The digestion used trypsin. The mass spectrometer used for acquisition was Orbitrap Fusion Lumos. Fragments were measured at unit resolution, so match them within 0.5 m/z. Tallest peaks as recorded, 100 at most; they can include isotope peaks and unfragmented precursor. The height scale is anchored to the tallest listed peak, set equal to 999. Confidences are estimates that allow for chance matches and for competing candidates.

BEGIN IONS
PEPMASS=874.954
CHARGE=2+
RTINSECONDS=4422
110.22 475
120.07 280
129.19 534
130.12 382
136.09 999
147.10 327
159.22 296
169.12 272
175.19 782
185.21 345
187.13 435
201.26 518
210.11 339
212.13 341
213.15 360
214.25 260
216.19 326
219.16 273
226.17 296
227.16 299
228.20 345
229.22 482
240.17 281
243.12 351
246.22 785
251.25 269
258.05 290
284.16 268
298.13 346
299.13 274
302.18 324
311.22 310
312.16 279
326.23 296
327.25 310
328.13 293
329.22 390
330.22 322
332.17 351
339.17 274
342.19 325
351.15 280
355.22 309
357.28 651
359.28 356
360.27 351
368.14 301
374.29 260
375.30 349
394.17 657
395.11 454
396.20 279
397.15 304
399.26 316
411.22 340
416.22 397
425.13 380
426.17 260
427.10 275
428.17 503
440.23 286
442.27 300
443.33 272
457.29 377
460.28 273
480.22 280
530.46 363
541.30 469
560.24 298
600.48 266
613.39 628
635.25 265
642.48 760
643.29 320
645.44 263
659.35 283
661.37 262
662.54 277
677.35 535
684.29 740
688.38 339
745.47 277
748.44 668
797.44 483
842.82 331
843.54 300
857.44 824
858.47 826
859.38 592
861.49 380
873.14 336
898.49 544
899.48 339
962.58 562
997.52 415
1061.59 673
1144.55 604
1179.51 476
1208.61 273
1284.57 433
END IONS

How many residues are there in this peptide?
17 residues.

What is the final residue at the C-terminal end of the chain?
Arginine (R).

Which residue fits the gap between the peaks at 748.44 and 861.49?
Observed difference: 113.05. Matching residue: leucine or isoleucine (L/I). Residue mass: 113.08.

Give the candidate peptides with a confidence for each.
VEQALM(+15.99)VTIAGVAAGM(+15.99)R (high, 99%)

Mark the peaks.
175.19: y1; 201.26: a2; 229.22: b2; 329.22: a3; 339.17: b3-H2O; 357.28: b3; 411.22: b4-NH3; 428.17: b4; 541.30: b5; 659.35: y7-H2O; 661.37: y13^2+; 677.35: y7; 688.38: b6; 748.44: y8; 843.54: y9-H2O; 861.49: y9; 962.58: y10; 1061.59: y11; 1208.61: y12

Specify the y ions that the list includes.
y1, y7, y8, y9, y10, y11, y12 and y13.